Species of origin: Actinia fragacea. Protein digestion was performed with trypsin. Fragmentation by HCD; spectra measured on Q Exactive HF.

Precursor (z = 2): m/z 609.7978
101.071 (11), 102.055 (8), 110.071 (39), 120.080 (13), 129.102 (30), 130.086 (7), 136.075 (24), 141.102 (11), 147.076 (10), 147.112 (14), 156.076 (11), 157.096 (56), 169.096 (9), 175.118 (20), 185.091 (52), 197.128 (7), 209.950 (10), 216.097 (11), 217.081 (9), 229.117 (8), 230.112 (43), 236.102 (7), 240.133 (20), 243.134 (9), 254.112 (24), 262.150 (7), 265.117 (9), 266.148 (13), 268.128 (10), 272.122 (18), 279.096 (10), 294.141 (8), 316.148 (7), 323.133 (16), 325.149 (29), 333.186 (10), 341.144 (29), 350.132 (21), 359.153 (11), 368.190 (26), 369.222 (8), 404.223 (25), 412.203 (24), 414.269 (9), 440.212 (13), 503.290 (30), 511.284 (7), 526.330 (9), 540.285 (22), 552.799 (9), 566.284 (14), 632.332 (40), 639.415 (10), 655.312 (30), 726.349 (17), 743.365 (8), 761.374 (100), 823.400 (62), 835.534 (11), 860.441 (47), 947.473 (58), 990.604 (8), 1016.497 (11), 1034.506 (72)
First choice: SPSSVEEVAASR
Confidence: 99%
Runners-up: none
PTMs: none | Explained intensity: 53% | Cleavages seen: 11 of 11 | Protein match: Metalloendopeptidase (LOC116290089, A0A6P8HBG8) | Residues: 48-59 | Observed mass: 1217.581 Da
Assignments: 761.374 (y7) | 1034.506 (y10) | 947.473 (y9) | 157.096 (a2) | 185.091 (b2) | 860.441 (y8) | 230.112 (int AAS) | 632.332 (y6) | 503.290 (y5) | 341.144 (b4-H2O) | 404.223 (y4) | 254.112 (b3-H2O) | 175.118 (y1) | 272.122 (b3) | 566.284 (y11++) | 440.212 (b5-H2O) | 1016.497 (y10-H2O) | 359.153 (b4) | 333.186 (y3) | 102.055 (imm(E)) | 743.365 (y7-H2O) | 229.117 (int VE) | 262.150 (y2) | 316.148 (int SVE)